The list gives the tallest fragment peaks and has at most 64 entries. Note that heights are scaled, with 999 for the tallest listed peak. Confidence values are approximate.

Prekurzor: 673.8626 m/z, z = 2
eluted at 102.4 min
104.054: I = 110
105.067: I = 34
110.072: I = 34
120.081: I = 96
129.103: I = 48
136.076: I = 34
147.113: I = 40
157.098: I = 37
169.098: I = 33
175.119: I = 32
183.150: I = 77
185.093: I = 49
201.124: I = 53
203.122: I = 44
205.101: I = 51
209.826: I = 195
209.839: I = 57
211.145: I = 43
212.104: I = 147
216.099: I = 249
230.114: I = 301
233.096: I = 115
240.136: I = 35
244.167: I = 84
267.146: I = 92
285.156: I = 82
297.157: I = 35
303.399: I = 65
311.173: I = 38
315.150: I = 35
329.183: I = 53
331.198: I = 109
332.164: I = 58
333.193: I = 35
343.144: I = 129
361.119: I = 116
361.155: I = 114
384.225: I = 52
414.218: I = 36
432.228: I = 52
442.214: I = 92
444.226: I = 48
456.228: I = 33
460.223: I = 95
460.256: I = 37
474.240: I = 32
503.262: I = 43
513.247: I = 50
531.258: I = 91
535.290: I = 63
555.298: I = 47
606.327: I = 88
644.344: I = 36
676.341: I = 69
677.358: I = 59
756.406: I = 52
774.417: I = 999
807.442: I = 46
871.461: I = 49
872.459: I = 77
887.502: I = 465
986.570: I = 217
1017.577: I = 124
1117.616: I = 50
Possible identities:
  GATMVLPAAGFSPK	0.99
PTMs: none
Elemental formula: C61H99N15O17S
Cleavages seen: 10 of 13
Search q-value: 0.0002
Protein match: Medium-chain acyl-CoA ligase ACSF2, mitochondrial (Acsf2, Q9VMR6)
Residues: 296-309
Protein's organism: Drosophila melanogaster
Fragment annotation:
* 104.054 = M immonium
* 120.081 = F immonium
* 129.103 = y1-H2O
* 147.113 = y1
* 157.098 = SP-CO internal
* 169.098 = PA internal
* 183.150 = LP-CO internal
* 185.093 = SP internal
* 205.101 = TM-CO internal
* 211.145 = LP internal
* 212.104 = b3-H2O
* 230.114 = b3
* 233.096 = TM internal
* 240.136 = PAA internal
* 244.167 = y2
* 297.157 = PAAG internal
* 331.198 = y3
* 332.164 = TMV internal
* 343.144 = b4-H2O
* 361.155 = b4
* 432.228 = a5
* 442.214 = b5-H2O
* 444.226 = PAAGF internal
* 460.223 = b5
* 460.256 = y4-H2O
* 531.258 = PAAGFS internal
* 535.290 = y5
* 555.298 = b6-H2O
* 606.327 = y6
* 677.358 = y7
* 756.406 = y8-H2O
* 774.417 = y8
* 887.502 = y9
* 986.570 = y10
* 1117.616 = y11

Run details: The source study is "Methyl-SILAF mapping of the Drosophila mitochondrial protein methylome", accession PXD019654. This one is from Drosophila melanogaster. Protease for the digest: trypsin. Ion dissociation was performed by HCD.